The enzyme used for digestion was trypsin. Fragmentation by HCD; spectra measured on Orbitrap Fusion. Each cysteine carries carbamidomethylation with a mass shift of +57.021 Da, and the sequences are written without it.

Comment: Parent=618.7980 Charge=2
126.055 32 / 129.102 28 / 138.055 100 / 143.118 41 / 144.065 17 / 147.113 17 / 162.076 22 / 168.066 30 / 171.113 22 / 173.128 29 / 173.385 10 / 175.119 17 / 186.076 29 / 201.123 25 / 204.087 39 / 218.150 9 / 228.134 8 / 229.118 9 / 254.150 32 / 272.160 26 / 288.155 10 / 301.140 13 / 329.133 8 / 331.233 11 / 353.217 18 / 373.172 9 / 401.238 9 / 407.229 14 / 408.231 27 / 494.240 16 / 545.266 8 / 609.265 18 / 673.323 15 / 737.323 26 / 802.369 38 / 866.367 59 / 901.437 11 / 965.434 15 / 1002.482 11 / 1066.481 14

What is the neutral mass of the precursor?
The m/z less the proton mass (1.00728), all multiplied by 2, is 1235.581 Da.

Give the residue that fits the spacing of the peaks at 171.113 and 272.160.
It works out to 101.047, which fits threonine (T) (residue mass 101.048).

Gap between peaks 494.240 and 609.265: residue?
Subtraction gives 115.025, which matches the residue mass of aspartate (D) (115.027).

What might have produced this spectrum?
{"GITVEQDTAM(ox)R": "99%"}

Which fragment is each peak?
175.119 y1 | 494.240 y4 | 609.265 y5 | 737.323 y6 | 866.367 y7 | 965.434 y8 | 1066.481 y9 | 171.113 b2 | 272.160 b3 | 545.266 y5-CH4SO | 673.323 y6-CH4SO | 802.369 y7-CH4SO | 901.437 y8-CH4SO | 1002.482 y9-CH4SO | 254.150 b3-H2O | 353.217 b4-H2O | 143.118 a2

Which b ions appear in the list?
b2 and b3.

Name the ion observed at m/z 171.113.
The annotation at m/z 171.113 is b2, which stands for the first 2 residues (GI), charge 1+.